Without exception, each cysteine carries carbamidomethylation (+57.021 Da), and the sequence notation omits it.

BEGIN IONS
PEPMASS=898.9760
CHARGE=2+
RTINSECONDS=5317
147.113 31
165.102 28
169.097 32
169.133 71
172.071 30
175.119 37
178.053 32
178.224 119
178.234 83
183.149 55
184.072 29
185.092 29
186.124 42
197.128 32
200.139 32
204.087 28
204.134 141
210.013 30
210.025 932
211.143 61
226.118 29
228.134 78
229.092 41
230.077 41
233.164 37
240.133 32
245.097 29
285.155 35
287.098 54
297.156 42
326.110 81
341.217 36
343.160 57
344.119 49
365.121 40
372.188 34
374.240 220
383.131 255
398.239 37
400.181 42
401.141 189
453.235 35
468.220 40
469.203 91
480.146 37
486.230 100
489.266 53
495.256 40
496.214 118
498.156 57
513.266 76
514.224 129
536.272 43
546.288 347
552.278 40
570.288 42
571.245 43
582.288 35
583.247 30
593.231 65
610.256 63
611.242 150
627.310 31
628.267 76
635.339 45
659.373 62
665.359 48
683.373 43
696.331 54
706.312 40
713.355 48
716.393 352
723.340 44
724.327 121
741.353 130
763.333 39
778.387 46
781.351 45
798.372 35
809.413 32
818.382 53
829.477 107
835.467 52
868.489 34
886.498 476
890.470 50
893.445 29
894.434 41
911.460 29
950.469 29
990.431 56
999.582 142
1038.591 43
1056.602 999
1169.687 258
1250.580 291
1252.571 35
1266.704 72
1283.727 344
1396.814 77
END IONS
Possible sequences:
* GGGGGDINIGLGLGIGDGIGK (prob. 95%)
Modifications: none; Molecular formula: C76H129N23O27; Monoisotopic mass: 1795.9428 Da; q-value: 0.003; Precursor neutral mass: 1795.937 Da
Assigned peaks: 147.113 -> y1 | 204.134 -> y2 | 374.240 -> y4 | 489.266 -> y5 | 546.288 -> y6 | 659.373 -> y7 | 716.393 -> y8 | 829.477 -> y9 | 886.498 -> y10 | 999.582 -> y11 | 1056.602 -> y12 | 1169.687 -> y13 | 1283.727 -> y14 | 1396.814 -> y15 | 172.071 -> b3 | 229.092 -> b4 | 401.141 -> b6 | 514.224 -> b7 | 628.267 -> b8 | 741.353 -> b9 | 798.372 -> b10 | 911.460 -> b11 | 186.124 -> y2-H2O | 868.489 -> y10-H2O | 1038.591 -> y12-H2O | 1266.704 -> y14-NH3 | 383.131 -> b6-H2O | 496.214 -> b7-H2O | 610.256 -> b8-H2O | 611.242 -> b8-NH3 | 723.340 -> b9-H2O | 724.327 -> b9-NH3 | 781.351 -> b10-NH3 | 893.445 -> b11-H2O | 894.434 -> b11-NH3 | 950.469 -> b12-H2O | 486.230 -> a7 | 713.355 -> a9 | 890.470 -> precursor-NH3²⁺ | 200.139 -> IN-CO internal | 228.134 -> IN internal | 230.077 -> GGD internal | 285.155 -> NIG internal | 287.098 -> GGGD internal | 341.217 -> INI internal | 343.160 -> DIN internal | 398.239 -> INIG internal | 400.181 -> GDIN internal

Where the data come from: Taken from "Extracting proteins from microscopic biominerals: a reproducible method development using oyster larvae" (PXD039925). The biological source of the sample is Magallana hongkongensis. The sample: material: larval shell; time: larva. Enzyme: trypsin. MS instrument: Orbitrap Fusion Lumos | fragmentation: HCD.